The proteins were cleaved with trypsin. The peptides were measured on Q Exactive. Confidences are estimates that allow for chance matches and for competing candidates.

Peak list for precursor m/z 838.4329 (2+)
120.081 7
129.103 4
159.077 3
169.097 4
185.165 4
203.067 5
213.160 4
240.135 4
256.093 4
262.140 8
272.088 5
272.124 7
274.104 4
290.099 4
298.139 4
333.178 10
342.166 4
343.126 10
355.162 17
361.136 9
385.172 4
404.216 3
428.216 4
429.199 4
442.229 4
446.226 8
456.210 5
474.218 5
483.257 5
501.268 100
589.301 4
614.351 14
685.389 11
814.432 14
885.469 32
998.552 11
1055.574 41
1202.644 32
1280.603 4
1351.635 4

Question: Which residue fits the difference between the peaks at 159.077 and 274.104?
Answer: A gap of 115.027 fits aspartate (D), residue mass 115.027.

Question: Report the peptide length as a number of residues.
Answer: Peptide length = 17 residues.

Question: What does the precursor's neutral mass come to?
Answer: 1674.851 Da, obtained as 2 × (m/z − 1.00728).

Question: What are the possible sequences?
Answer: ASDSLFGLAEALPAADK
Confidence: 99%

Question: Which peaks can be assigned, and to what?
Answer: 120.081 F immonium | 129.103 y1-H2O | 159.077 b2 | 169.097 internal PA | 203.067 internal SD | 240.135 internal PAA | 256.093 b3-H2O | 262.140 y2 | 272.088 internal SDS-H2O | 272.124 internal AEA | 274.104 b3 | 290.099 internal SDS | 333.178 y3 | 343.126 b4-H2O | 355.162 internal PAAD | 361.136 b4 | 404.216 y4 | 446.226 a5 | 456.210 b5-H2O | 474.218 b5 | 483.257 y5-H2O | 501.268 y5 | 614.351 y6 | 685.389 y7 | 814.432 y8 | 885.469 y9 | 998.552 y10 | 1055.574 y11 | 1202.644 y12

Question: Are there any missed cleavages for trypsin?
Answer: Missed cleavages: none.